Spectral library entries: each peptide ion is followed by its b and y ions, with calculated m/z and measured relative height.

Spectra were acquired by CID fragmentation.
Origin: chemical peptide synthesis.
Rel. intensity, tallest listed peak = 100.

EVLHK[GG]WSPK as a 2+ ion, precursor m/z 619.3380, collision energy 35
	505.283 100 "y(7)^2+"
	448.741 82 "y(6)^2+"
	759.415 67 "y(5)"
	517.277 44 "y(4)"
	896.474 37 "y(6)"
	244.166 31 "y(2)"
	331.198 27 "y(3)"
	994.510 23 "b(7)"
	554.817 21 "y(8)^2+"
	907.478 18 "b(6)"
	479.261 17 "b(4)"
	1009.558 16 "y(7)"
	721.399 15 "b(5)"
	546.285 7 "b(8)^2+"
	229.118 6 "b(2)"
	380.211 5 "y(5)^2+"
	1091.563 4 "b(8)"
	497.759 2 "b(7)^2+"
	342.202 1 "b(3)"

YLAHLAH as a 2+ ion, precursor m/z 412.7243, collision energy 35
	548.294 100 "y(5)"
	277.155 35 "b(2)"
	274.651 21 "y(5)^2+"
	477.257 19 "y(4)"
	669.372 16 "b(6)"
	331.193 15 "y(6)^2+"
	156.077 14 "y(1)"
	340.198 9 "y(3)"
	348.192 6 "b(3)"
	661.378 6 "y(6)"
	227.114 5 "y(2)"
	239.132 4 "y(4)^2+"
	485.251 4 "b(4)"
	598.335 4 "b(5)"
	335.190 1 "b(6)^2+"

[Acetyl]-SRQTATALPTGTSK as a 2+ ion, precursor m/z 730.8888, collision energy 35
	871.463 100 "b(8)"
	590.314 60 "y(6)"
	758.379 19 "b(7)"
	703.398 11 "y(7)"
	1069.564 8 "b(10)"
	1227.633 7 "b(12)"
	687.342 6 "b(6)"
	392.214 5 "y(4)"
	875.483 5 "y(9)"
	586.294 4 "b(5)"
	774.436 4 "y(8)"
	1126.585 4 "b(11)"
	1314.665 4 "b(13)"
	234.145 3 "y(2)"
	335.193 3 "y(3)"
	493.262 3 "y(5)"
	946.520 3 "y(10)"
	286.151 2 "b(2)"
	484.762 2 "b(9)^2+"
	515.257 2 "b(4)"
	666.367 2 "y(13)^2+"
	968.516 2 "b(9)"
	1047.568 2 "y(11)"
	1175.627 2 "y(12)"
	657.836 1 "b(13)^2+"

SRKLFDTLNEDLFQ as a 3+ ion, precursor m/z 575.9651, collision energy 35
	790.409 100 "b(13)^2+"
	716.875 40 "b(12)^2+"
	294.145 10 "y(2)"
	660.333 4 "b(11)^2+"
	602.820 3 "b(10)^2+"

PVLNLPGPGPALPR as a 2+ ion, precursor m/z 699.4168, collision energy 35
	861.494 100 "y(9)"
	537.340 29 "b(5)"
	424.255 9 "b(4)"
	1088.621 7 "y(11)"
	1126.662 7 "b(12)"
	974.578 6 "y(10)"
	272.172 4 "y(2)"
	707.420 4 "y(7)"
	764.441 4 "y(8)"
	1201.705 4 "y(12)"
	310.213 3 "b(3)"
	601.356 3 "y(12)^2+"
	431.251 2 "y(9)^2+"
	634.392 2 "b(6)"
	691.414 2 "b(7)"
	1013.578 2 "b(11)"
	385.256 1 "y(3)"
	553.346 1 "y(5)"

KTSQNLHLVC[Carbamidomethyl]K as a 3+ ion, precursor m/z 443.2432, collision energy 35
	600.314 100 "y(10)^2+"
	549.790 29 "y(9)^2+"
	519.296 20 "y(4)"
	591.308 20 "b(10)^2+"
	405.217 12 "b(7)^2+"
	406.212 12 "y(3)"
	656.355 12 "y(5)"
	328.681 9 "y(5)^2+"
	307.143 6 "y(2)"
	559.283 5 "b(5)"
	672.367 5 "b(6)"
	385.223 3 "y(6)^2+"
	461.759 3 "b(8)^2+"
	511.293 3 "b(9)^2+"
	506.274 2 "y(8)^2+"
	883.482 2 "y(7)"

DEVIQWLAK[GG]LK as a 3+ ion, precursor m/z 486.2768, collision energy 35
	573.372 100 "y(4)"
	557.343 49 "y(8)^2+"
	606.877 47 "y(9)^2+"
	771.367 33 "b(6)"
	502.335 22 "y(3)"
	344.145 21 "b(3)"
	245.077 19 "b(2)"
	436.771 17 "y(6)^2+"
	686.456 16 "y(5)"
	585.288 15 "b(5)"
	457.229 10 "b(4)"
	500.801 8 "y(7)^2+"
	260.197 7 "y(2)"
	287.190 7 "y(4)^2+"
	599.317 7 "b(9)^2+"
	872.535 6 "y(6)"
	671.398 5 "y(10)^2+"
	884.451 5 "b(7)"
	251.671 2 "y(3)^2+"
	147.113 1 "y(1)"
	655.859 1 "b(10)^2+"
	955.488 1 "b(8)"

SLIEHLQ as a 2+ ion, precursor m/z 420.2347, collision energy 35
	639.346 100 "y(5)"
	201.123 39 "b(2)"
	526.262 24 "y(4)"
	320.177 13 "y(5)^2+"
	314.207 11 "b(3)"
	397.219 9 "y(3)"
	376.719 6 "y(6)^2+"
	693.393 6 "b(6)"
	147.076 2 "y(1)"
	260.160 2 "y(2)"
	443.250 2 "b(4)"
	580.309 2 "b(5)"

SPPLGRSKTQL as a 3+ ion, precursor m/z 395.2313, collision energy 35
	500.301 100 "y(9)^2+"
	366.722 12 "y(6)^2+"
	185.092 7 "b(2)"
	452.250 2 "b(5)"
	526.796 2 "b(10)^2+"
	548.827 1 "y(10)^2+"